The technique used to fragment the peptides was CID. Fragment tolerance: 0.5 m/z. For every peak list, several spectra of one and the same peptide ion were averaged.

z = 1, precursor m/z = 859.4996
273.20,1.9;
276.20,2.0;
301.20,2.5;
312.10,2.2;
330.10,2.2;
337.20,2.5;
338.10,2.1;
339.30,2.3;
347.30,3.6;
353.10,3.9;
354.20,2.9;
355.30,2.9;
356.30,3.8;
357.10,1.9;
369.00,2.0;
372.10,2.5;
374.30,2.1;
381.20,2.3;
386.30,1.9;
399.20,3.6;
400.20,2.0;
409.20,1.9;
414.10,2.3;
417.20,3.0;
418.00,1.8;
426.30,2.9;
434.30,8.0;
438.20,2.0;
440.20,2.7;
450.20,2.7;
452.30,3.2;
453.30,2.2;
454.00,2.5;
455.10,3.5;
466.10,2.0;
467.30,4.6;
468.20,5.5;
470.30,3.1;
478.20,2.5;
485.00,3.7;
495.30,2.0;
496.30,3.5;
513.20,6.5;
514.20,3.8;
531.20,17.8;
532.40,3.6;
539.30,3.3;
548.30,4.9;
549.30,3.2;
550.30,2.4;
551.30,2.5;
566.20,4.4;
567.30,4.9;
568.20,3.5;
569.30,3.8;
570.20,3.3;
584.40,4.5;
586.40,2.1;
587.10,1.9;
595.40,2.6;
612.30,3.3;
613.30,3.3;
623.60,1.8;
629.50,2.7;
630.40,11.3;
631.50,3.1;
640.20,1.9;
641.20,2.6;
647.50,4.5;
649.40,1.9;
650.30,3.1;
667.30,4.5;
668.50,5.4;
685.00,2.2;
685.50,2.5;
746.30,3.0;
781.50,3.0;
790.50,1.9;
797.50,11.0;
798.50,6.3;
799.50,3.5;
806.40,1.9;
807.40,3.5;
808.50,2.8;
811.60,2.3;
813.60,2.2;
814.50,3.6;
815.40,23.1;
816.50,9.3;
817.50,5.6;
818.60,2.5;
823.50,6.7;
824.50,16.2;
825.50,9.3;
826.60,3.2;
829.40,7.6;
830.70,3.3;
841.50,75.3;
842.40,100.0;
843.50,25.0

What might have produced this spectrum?
LVVNSATR (prob. 99%)

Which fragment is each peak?
p-H2O+ 841.50, y6-NH3+ 630.40, y4+ 434.30, y6-NH3+ isotope 631.50

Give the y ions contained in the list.
y4.

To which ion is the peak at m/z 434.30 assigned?
The peak at m/z 434.30 belongs to y4+, i.e. the last 4 residues (SATR), charge 1+.

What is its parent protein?
Aminomethyltransferase (gcvT, P27248), residues 111 to 118.